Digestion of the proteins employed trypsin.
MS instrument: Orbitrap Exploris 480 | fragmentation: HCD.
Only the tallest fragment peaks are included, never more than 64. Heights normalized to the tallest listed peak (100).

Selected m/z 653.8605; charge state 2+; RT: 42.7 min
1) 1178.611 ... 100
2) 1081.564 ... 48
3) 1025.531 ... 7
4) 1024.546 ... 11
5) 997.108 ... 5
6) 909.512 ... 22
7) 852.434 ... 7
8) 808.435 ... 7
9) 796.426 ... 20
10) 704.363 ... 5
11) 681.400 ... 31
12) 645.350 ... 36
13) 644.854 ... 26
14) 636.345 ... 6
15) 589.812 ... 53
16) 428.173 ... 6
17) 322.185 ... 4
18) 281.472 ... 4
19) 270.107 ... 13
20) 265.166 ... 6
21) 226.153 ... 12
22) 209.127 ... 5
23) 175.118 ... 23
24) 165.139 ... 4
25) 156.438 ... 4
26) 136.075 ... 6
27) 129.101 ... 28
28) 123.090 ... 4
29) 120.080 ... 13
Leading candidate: KPGDIDFFIVR, confident
Modifications: none; Theoretical neutral mass: 1305.7081 Da; Precursor error: -1.3 ppm; Explained intensity: 81%; Cleavages seen: 7 of 10; Precursor neutral mass: 1305.706 Da; Order not shown by the fragments: F7-V10
Labelled peaks:
1) 1178.611 ... 100 y10
2) 1081.564 ... 48 y9
3) 1025.531 ... 7 unknown
4) 1024.546 ... 11 y8
5) 997.108 ... 5 unknown
6) 909.512 ... 22 y7
7) 852.434 ... 7 unknown
8) 808.435 ... 7 unknown
9) 796.426 ... 20 y6
10) 704.363 ... 5 unknown
11) 681.400 ... 31 y5
12) 645.350 ... 36 parent-NH3++
13) 644.854 ... 26 parent-H2O++
14) 636.345 ... 6 unknown
15) 589.812 ... 53 y10++
16) 428.173 ... 6 unknown
17) 322.185 ... 4 unknown
18) 281.472 ... 4 unknown
19) 270.107 ... 13 internal PGD
20) 265.166 ... 6 b3-H2O
21) 226.153 ... 12 b2
22) 209.127 ... 5 b2-NH3
23) 175.118 ... 23 y1
24) 165.139 ... 4 unknown
25) 156.438 ... 4 unknown
26) 136.075 ... 6 unknown
27) 129.101 ... 28 unknown
28) 123.090 ... 4 unknown
29) 120.080 ... 13 imm. F